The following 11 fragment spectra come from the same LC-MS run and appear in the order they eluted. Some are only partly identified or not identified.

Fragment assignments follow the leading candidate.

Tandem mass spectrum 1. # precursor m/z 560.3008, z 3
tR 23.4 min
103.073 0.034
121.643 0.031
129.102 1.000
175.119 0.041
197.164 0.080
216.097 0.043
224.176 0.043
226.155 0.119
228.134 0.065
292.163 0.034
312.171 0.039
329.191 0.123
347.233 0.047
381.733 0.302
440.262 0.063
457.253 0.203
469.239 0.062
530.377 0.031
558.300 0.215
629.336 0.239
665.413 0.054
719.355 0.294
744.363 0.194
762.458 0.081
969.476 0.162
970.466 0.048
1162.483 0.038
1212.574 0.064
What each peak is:
ion	m/z
y1	175.12
y3	329.19
y5	457.25
y6	558.30
y7	629.34
y8	744.36
y10	969.48
y12	1212.57
y14++	719.36
y3-NH3	312.17
b2-H2O	224.18
int(PK)	226.16
int(PKNE)	469.24
Leading candidate: KLPKNEPQN[Deamidated]ATGAPGR, very high, 98%
PTMs: deamidation on N9
Explained intensity: 48%
Cleavages seen: 9 of 15
Protein's organism: Homo sapiens
Neutral mass: 1677.881 Da

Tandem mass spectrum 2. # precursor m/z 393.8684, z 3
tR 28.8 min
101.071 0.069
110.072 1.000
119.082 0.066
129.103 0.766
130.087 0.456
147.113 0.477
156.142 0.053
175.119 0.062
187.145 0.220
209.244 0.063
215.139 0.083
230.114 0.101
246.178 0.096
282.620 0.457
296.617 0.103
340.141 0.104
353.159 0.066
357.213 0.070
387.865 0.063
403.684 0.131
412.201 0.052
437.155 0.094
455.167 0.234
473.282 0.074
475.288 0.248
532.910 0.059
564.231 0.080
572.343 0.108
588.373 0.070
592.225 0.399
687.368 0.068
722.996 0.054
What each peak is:
ion	m/z
y1	147.11
y2	246.18
y4	475.29
y5	588.37
b2	340.14
b3	455.17
b4	592.23
b4++	296.62
b5++	353.16
b6++	403.68
y1-H2O	129.10
y1-NH3	130.09
y3-NH3	357.21
b3-H2O	437.16
a4	564.23
prec-H2O+++	387.87
int(LT-CO)	187.15
int(LT)	215.14
int(TQ)	230.11
imm Q	101.07
imm H	110.07
Leading candidate: HW[Oxidation]DHLTQVK, moderate, 70%
Neutral mass: 1178.583 Da

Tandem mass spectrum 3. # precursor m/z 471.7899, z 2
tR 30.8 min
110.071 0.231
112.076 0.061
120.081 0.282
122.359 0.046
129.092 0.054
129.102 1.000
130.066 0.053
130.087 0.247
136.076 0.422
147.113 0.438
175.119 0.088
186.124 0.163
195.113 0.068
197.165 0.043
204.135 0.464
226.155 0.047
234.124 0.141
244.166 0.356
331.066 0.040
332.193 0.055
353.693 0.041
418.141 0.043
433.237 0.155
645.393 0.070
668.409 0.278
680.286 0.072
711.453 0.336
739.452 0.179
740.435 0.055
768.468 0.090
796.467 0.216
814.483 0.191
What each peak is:
ion	m/z
y1	147.11
y2	204.14
y4	332.19
y5	433.24
y7	645.39
b6	668.41
b7	739.45
b8	796.47
y1-H2O	129.10
y1-NH3	130.09
y2-H2O	186.12
a7	711.45
a8	768.47
Leading candidate: [Acetyl]-RVLVTGAGK, high, 85%
PTMs: acetylation on the N-terminus
Explained intensity: 61%
Cleavages seen: 6 of 8
Protein's organism: Homo sapiens
Neutral mass: 941.565 Da

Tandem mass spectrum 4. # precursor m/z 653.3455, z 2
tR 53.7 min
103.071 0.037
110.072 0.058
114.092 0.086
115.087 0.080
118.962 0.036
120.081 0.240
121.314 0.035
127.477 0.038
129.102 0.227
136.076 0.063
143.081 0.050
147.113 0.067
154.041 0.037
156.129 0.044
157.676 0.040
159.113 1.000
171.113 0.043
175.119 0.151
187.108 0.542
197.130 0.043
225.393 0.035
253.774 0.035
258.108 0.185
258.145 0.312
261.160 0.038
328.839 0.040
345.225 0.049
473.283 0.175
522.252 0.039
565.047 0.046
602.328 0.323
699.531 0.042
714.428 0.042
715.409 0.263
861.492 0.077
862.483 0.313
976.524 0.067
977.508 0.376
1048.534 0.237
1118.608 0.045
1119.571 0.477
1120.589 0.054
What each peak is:
ion	m/z
y1	175.12
y3	345.23
y4	473.28
y5	602.33
y6	715.41
y7	862.48
y8	977.51
y9	1048.53
y10	1119.57
b2	187.11
b3	258.15
a2	159.11
int(AA-CO)	115.09
int(AA)	143.08
int(VA)	171.11
int(Q[Deamidated]Q)	258.11
int(FI)	261.16
imm F	120.08
Leading candidate: SVAADFIQ[Deamidated]QGIR, very high, 98%
PTMs: deamidation on Q8
Explained intensity: 78%
Cleavages seen: 9 of 11
Protein's organism: Homo sapiens
Neutral mass: 1304.676 Da

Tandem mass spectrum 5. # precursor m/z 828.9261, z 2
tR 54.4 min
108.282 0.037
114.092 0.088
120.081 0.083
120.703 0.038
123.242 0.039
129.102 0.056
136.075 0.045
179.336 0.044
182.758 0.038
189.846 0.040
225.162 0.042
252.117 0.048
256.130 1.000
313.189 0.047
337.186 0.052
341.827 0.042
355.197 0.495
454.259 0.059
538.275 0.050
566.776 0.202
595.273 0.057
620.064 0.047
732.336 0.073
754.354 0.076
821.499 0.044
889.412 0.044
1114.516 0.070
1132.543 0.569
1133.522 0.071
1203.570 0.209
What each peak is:
ion	m/z
y5	595.27
y6	732.34
y10	1132.54
y10++	566.78
y11	1203.57
b2	256.13
b3	355.20
b4	454.26
y1-H2O	129.10
y10-H2O	1114.52
b3-H2O	337.19
a1	114.09
int(NVV)	313.19
int(PGFVH)	538.28
imm F	120.08
Leading candidate: [Acetyl]-VNVVAPGFVHTDMTK, very low, 35%
Neutral mass: 1655.838 Da

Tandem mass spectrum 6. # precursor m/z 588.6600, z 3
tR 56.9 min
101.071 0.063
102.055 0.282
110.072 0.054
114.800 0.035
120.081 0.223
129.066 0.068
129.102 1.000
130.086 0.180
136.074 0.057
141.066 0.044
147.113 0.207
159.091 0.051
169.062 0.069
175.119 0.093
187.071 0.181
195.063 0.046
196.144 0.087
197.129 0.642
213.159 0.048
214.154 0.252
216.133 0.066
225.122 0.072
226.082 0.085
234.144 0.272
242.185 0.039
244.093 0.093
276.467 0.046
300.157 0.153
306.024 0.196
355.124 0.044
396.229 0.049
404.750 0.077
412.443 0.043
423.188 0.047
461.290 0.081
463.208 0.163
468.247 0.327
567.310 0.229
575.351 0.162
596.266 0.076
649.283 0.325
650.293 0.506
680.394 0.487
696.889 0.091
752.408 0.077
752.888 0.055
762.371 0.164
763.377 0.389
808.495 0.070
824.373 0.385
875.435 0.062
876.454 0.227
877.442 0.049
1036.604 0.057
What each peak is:
ion	m/z
y1	147.11
y2	234.14
y4	468.25
y5	567.31
y6	680.39
y7	808.50
y7++	404.75
y8++	461.29
y9	1036.60
y10++	575.35
y12++	696.89
y1-H2O	129.10
y1-NH3	130.09
y2-H2O	216.13
y7-NH3++	396.23
y13-H2O++	752.41
y13-NH3++	752.89
b2-NH3	225.12
b5-H2O	596.27
b7-H2O	824.37
a1	101.07
a2	214.15
imm E	102.06
imm F	120.08
Leading candidate: QLENELDLKLVSFSK picked at isotope +1, very high, 99%
PTMs: none
Explained intensity: 54%
Cleavages seen: 10 of 14
Protein's organism: Homo sapiens
Neutral mass: 1762.958 Da (M+1 peak)

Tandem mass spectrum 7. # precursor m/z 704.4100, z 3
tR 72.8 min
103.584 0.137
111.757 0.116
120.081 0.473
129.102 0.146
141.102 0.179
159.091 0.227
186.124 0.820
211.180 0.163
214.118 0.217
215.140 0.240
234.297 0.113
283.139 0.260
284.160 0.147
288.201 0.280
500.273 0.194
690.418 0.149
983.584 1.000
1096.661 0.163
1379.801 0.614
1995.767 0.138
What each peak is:
ion	m/z
y2	288.20
y8	983.58
y9	1096.66
y12	1379.80
y12++	690.42
b2	214.12
b3-H2O	283.14
a2	186.12
int(PSV)	284.16
imm F	120.08
Leading candidate: NVSVFLAPSVLPLLEDKLR picked at isotope +1, high, 90%
PTMs: none
Explained intensity: 71%
Cleavages seen: 5 of 18
Protein's organism: Homo sapiens
Neutral mass: 2110.208 Da (M+1 peak)

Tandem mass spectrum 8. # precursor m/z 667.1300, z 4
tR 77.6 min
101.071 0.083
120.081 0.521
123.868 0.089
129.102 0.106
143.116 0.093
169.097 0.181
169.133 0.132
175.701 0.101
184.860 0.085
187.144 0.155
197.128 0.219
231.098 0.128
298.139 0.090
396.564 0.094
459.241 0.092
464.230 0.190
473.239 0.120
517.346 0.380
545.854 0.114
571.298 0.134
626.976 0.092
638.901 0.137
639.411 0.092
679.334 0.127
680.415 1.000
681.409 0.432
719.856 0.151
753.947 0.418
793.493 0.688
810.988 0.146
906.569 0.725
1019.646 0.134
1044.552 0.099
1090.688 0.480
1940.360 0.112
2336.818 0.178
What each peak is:
ion	m/z
y4	517.35
y5	680.42
y6	793.49
y7	906.57
y8	1019.65
y9	1090.69
y9++	545.85
y11++	638.90
y13++	753.95
b2	197.13
b10	1044.55
y1-H2O	129.10
a2	169.13
int(PA)	169.10
int(TE)	231.10
imm F	120.08
Leading candidate: VPALKDGDFTLTESVAILLYLTRK picked at isotope +2, high, 90%
PTMs: none
Explained intensity: 67%
Cleavages seen: 10 of 23
Protein's organism: Homo sapiens
Neutral mass: 2664.491 Da (M+2 peak)

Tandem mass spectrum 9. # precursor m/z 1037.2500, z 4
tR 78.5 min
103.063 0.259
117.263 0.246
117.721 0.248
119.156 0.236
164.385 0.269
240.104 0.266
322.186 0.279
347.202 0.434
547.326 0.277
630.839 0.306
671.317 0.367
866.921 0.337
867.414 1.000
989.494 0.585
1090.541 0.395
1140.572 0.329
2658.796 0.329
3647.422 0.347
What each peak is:
ion	m/z
y3	347.20
y5	547.33
y10	989.49
y11	1090.54
b5	671.32
b14++	866.92
Leading candidate: HQEYLKLETTWMTAVGLSEMAAEAAYQTGADQASITAR picked at isotope +3, low, 55%
Neutral mass: 4144.971 Da (M+3 peak)

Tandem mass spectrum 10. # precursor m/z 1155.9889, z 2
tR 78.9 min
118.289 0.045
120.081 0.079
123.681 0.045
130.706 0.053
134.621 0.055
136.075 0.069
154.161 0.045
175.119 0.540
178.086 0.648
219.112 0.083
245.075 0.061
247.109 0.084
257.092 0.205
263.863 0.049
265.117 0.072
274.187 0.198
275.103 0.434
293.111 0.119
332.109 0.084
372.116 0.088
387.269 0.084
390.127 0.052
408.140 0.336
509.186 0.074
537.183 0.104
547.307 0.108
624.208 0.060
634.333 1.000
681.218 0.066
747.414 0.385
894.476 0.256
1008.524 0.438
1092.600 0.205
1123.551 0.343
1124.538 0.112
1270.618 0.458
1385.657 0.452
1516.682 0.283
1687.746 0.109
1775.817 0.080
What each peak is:
ion	m/z
y1	175.12
y2	274.19
y3	387.27
y4	547.31
y5	634.33
y6	747.41
y7	894.48
y8	1008.52
y9	1123.55
y10	1270.62
y11	1385.66
y12	1516.68
y14	1687.75
b2	293.11
b3	408.14
b4	537.18
b5	624.21
b2-H2O	275.10
b3-H2O	390.13
a1	178.09
a2	265.12
a4	509.19
int(DE)	245.08
int(SDE)	332.11
imm F	120.08
imm Y	136.08
Leading candidate: [Acetyl]-YSDESGNMDFDNFISC[Carbamidomethyl]LVR, high, 90%
PTMs: acetylation on the N-terminus and carbamidomethylation on C16
Explained intensity: 85%
Cleavages seen: 16 of 18
Protein's organism: Homo sapiens
Neutral mass: 2309.963 Da

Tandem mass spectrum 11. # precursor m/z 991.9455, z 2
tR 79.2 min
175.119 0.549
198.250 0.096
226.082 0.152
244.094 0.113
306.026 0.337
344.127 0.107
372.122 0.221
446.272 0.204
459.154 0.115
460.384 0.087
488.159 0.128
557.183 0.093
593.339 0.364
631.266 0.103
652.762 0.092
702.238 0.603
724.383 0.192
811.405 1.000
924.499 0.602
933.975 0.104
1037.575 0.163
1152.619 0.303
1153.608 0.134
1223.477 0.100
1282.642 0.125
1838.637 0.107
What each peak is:
ion	m/z
y1	175.12
y4	446.27
y5	593.34
y6	724.38
y7	811.41
y8	924.50
y9	1037.58
b3	372.12
b4	459.15
b6	702.24
a3	344.13
int(NE-H2O)	226.08
int(NE)	244.09
int(NEED)	488.16
Leading candidate: C[Pyro-carbamidomethyl]DLSNEEDILSMFSAIR, moderate, 70%
Neutral mass: 1981.876 Da

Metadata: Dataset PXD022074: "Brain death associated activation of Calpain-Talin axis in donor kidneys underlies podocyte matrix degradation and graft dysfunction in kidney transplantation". The sample material stems from Homo sapiens. The study asks whether proteolytic degradation of podocyte cytoskeletal proteins in kidneys donated after brain death relates to post-transplant graft dysfunction. Pooled donor kidney biopsies from suboptimal and good outcome groups were separated by SDS-PAGE, and gel lanes were cut into slices for protein topography and migration analysis (PROTOMAP). Each pool was run in two aliquot lanes. The sample: run type: fraction series; material: kidney cortex biopsy, pooled; fraction: gel slice 19. Proteins were cut into peptides with trypsin. Instrument for these spectra: Q Exactive HF.